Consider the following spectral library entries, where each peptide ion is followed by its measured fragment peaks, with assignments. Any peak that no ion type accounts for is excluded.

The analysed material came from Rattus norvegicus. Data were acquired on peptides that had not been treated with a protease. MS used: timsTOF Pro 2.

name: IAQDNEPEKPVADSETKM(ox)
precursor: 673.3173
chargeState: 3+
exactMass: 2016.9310
mz: [395.189,428.206,487.168,611.266,622.348,654.258,671.284,726.291,797.325,844.863,897.390,908.408,917.406,952.926,993.446,1025.484,1121.537,1347.615,1458.664,1476.676,1590.729,1641.746,1705.748,1815.779,1833.803,1840.844,1886.820,1904.844,2017.917]
relInt: [3,3,5,9,3,5,11,11,16,4,8,3,4,8,34,3,10,55,7,12,15,4,43,18,96,6,11,63,100]
assignment: ["y3","b4","internal QDNE","y5","internal PEKPVA","b6-NH3","b6","y6","y7","y15-NH3^2","b8","y16-H2O^2","y16^2","y17^2","y9","b9","y10","y12","y13-H2O","y13","y14","y15-CH4SO","y15","y16-H2O","y16","y17-CH4SO","y17-H2O","y17","parent"]
Confidence in the match: high, 99%

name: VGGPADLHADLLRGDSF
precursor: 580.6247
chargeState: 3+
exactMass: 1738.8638
mz: [754.877,807.432,811.893,922.455,993.497,1130.550,1243.632,1358.655,1429.682,1526.743,1565.744,1583.772,1640.792,1739.851]
relInt: [2,3,3,7,10,5,6,4,10,17,3,44,100,13]
assignment: ["y14-H2O^2","y7","y16-H2O^2","y8","y9","y10","y11","y12","y13","y14","y15-H2O","y15","y16","parent"]
Confidence in the match: high, 99%

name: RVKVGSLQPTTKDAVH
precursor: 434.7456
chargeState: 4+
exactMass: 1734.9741
mz: [256.176,356.276,384.257,426.257,441.202,512.360,540.348,543.269,569.297,599.391,609.372,627.396,670.348,712.476,722.454,740.471,840.524,850.441,868.449,868.505,978.495]
relInt: [24,19,100,30,52,23,30,27,82,24,57,25,21,95,23,75,21,19,95,40,31]
assignment: ["b2","a3","b3","b8-NH3^2","y4","a5","b5","internal PTTKD","y5","a6","b6-H2O","b6","y6","a7","b7-H2O","b7","a8","y8-H2O","y8","b8","y9-H2O"]
Confidence in the match: high, 99%

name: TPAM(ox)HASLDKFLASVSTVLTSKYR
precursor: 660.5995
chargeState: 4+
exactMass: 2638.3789
mz: [526.227,553.300,654.351,700.355,767.434,793.403,825.391,866.503,940.414,967.556,1054.589,1153.657,1187.586,1215.562,1240.674,1311.700,1424.784,1468.706,1486.720,1571.884,1654.827,1755.865,1773.882]
relInt: [12,29,83,10,100,10,8,24,19,19,37,8,15,10,42,54,26,13,16,25,14,13,9]
assignment: ["b10-NH3^2","y4","y5","b13^2","y6","b15^2","b8","y7","b9","y8","y9","y10","a11","b11","y11","y12","y13","b14-H2O","b14","y14","b16-H2O","b17-H2O","b17"]
Confidence in the match: high, 99%